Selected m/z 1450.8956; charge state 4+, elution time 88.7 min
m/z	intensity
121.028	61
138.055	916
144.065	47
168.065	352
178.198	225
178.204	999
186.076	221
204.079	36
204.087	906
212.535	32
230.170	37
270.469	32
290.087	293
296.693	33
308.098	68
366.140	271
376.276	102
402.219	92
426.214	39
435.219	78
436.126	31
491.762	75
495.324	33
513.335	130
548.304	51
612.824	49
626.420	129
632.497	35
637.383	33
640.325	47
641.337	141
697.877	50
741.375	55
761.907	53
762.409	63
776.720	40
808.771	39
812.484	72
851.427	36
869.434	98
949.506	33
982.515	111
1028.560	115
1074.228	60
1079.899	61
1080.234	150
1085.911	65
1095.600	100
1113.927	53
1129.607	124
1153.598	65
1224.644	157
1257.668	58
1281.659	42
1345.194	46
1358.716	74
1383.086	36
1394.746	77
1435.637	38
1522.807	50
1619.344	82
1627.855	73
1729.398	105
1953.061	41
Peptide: [TMT6plex]-GDTHTQILEGLQFN[Glycan:HexNAc4Hex5NeuGc3]LTQTSEADIHK[TMT6plex] picked at isotope +2 (confidence 0.90)
Modified residues: a TMT 6/10/11-plex tag on the N-terminus, an N-glycan of composition HexNAc4Hex5NeuGc3 on N14 and a TMT 6/10/11-plex tag on K25
Theoretical neutral mass: 5797.5511 Da
Explained intensity: 71%
Measured neutral mass: 5799.553 Da (M+2 peak)
Peaks accounted for: 138.06 HexNAc fragment, 144.07 HexNAc fragment, 168.07 HexNAc-2H2O, 186.08 HexNAc-H2O, 204.09 HexNAc, 230.17 intact tag, 290.09 NeuGc-H2O, 308.10 NeuGc, 366.14 HexHexNAc, 376.28 y1, 402.22 b2, 426.21 b6-H2O^2, 435.22 b6^2, 491.76 b7^2, 495.32 y2-H2O, 513.34 y2, 548.30 b8^2, 612.82 b9^2, 626.42 y3, 640.33 b4, 641.34 b10^2, 697.88 b11^2, 741.38 b5, 761.91 b12^2, 762.41 b12^2 isotope, 812.48 y5, 851.43 b6-H2O, 869.43 b6, 982.52 b7, 1028.56 y7, 1095.60 b8, 1129.61 y8, 1224.64 b9, 1257.67 y9, 1281.66 b10, 1358.72 y10, 1394.75 b11, 1522.81 b12, 1627.86 Y0^2, 1729.40 Y1^2

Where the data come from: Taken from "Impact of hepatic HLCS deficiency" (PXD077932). Material from Mus musculus was analysed. The sample: run type: fraction series; material: liver; genotype: Hlcs floxed; time: 24 h fasted; tmt mix: eGFP-injected control and iCre-injected Hlcs liver knockout; fraction: 13. Digest: trypsin. Measured on Orbitrap Fusion Lumos (HCD).